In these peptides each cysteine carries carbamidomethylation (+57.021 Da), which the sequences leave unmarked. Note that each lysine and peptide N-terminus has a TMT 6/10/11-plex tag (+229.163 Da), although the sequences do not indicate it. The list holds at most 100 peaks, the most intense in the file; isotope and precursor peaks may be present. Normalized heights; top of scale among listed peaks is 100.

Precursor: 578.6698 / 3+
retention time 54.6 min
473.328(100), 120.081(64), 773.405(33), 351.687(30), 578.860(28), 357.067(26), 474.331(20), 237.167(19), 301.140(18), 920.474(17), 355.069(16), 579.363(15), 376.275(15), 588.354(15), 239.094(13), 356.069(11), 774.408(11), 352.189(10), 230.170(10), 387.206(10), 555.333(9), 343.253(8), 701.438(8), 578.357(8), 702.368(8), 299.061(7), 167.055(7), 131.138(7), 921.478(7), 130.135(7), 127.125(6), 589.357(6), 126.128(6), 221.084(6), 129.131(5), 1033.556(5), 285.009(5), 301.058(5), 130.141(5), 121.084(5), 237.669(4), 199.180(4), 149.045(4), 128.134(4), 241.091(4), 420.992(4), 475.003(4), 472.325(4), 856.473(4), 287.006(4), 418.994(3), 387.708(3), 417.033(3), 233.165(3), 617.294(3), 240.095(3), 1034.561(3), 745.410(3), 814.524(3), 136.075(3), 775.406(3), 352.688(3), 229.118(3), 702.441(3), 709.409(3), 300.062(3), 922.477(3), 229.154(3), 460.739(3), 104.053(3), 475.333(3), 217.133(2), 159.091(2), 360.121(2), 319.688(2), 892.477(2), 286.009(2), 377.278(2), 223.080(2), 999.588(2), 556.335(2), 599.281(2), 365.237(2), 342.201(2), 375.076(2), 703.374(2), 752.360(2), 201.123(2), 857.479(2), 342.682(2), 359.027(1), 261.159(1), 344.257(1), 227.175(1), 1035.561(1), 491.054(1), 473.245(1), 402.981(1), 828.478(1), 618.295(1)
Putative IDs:
1) LPDM[+15.9949]AFIIDPK (confidence 99%)
Mods: oxidation on M4
Chemical formula: C75[13C]8H134N14[15N]2O21S
Calculated monoisotopic mass: 1732.9839 Da
Mass error: +2.1 ppm
Peaks accounted for:
mz,ion
473.33,y2
120.08,F immonium
773.41,b5
474.33,y2 isotope
237.17,y2++
920.47,b6
376.28,y1
588.35,y3
774.41,b5 isotope
230.17,intact tag
555.33,b3
343.25,b1
701.44,y4
702.37,b4
131.14,reporter
921.48,b6 isotope
130.14,reporter
127.13,reporter
589.36,y3 isotope
126.13,reporter
129.13,reporter
1033.56,b7
130.14,reporter
121.08,F immonium isotope
237.67,y2++ isotope
199.18,internal-II-CO
128.13,reporter
856.47,b6-CH4SO
233.17,internal-FI-CO
1034.56,b7 isotope
745.41,a5
814.52,y5
775.41,b5 2nd isotope
229.12,internal-ID
702.44,y4 isotope
709.41,b5-CH4SO
922.48,b6 2nd isotope
104.05,M immonium
475.33,y2 2nd isotope
360.12,internal-PDM[+15.9949]
892.48,a6
377.28,y1 isotope
556.34,b3 isotope
342.20,internal-IID
703.37,b4 isotope
201.12,internal-ID-CO
857.48,b6-CH4SO isotope
261.16,internal-FI
344.26,b1 isotope
227.18,internal-II
1035.56,b7 2nd isotope

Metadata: organism=Oceanidesulfovibrio marinus. Recorded for this sample: run type: fraction series; strain: CS1; material: cells. The protease used was trypsin. Measured on Q Exactive Plus (HCD).